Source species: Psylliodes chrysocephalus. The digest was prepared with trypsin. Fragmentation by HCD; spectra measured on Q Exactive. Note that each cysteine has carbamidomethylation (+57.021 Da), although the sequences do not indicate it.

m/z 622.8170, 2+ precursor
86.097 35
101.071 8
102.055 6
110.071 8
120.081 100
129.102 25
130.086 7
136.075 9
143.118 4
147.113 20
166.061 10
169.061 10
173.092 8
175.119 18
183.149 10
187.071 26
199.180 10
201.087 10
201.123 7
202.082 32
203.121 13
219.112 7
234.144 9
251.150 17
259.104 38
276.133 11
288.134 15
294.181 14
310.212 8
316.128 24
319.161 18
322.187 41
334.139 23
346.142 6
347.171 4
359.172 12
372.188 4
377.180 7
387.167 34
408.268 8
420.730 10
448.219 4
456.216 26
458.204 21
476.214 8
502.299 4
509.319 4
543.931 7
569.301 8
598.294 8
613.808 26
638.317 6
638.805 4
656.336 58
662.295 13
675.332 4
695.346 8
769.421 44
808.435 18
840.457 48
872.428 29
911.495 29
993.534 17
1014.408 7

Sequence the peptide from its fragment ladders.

The precursor ion (m/z 622.8170, charge 2+) has a neutral mass of 1243.619 Da.

The y-ion series, read from the C-terminus, with a start of 19.018 (water plus a proton):
y1 147.113: +128.095 = K
y3 319.161: +172.048 = a gap consistent with D + G
y4 456.216: +137.055 = H
y5 569.301: +113.085 = L/I
y6 656.336: +87.035 = S
y7 769.421: +113.085 = L/I
y8 840.457: +71.036 = A
y9 911.495: +71.038 = A
From the last y ion up to MH+: 333.13 = a gap consistent with F + W, or M(+15.99) + W

Starting from a proton (1.007), the b series reads from the N-terminus:
b? 187.071: +186.064 = a gap consistent with W, or A + D, or E + G
b? 334.139: +147.068 = F
b? 476.214: +142.075 = tentatively A + A

The steps fix [186.064]FAALSLH[172.048]K, where a mass stands for residues that they leave open. Leu and Ile weigh the same, so both are written L.

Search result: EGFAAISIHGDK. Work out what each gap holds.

EG weighs 186.064, for the gap of 186.064.
GD weighs 172.048, for the gap of 172.048.
The peptide's calculated mass is 1243.620 Da.

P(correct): 0.99
Peak annotations: 147.113 [y1+], 319.161 [y3+], 456.216 [y4+], 569.301 [y5+], 656.336 [y6+], 769.421 [y7+], 840.457 [y8+], 420.730 [y8++], 911.495 [y9+], 187.071 [b2+], 334.139 [b3+], 476.214 [b5+], 129.102 [y1-H2O+], 130.086 [y1-NH3+], 638.317 [y6-H2O+], 169.061 [b2-H2O+], 316.128 [b3-H2O+], 387.167 [b4-H2O+], 458.204 [b5-H2O+], 102.055 [a1+], 448.219 [a5+], 613.808 [precursor-H2O++], 201.123 [IS internal], 219.112 [FA internal], 251.150 [IH internal], 276.133 [GFA internal], 347.171 [GFAA internal], 86.097 [L/I immonium], 110.071 [H immonium], 120.081 [F immonium]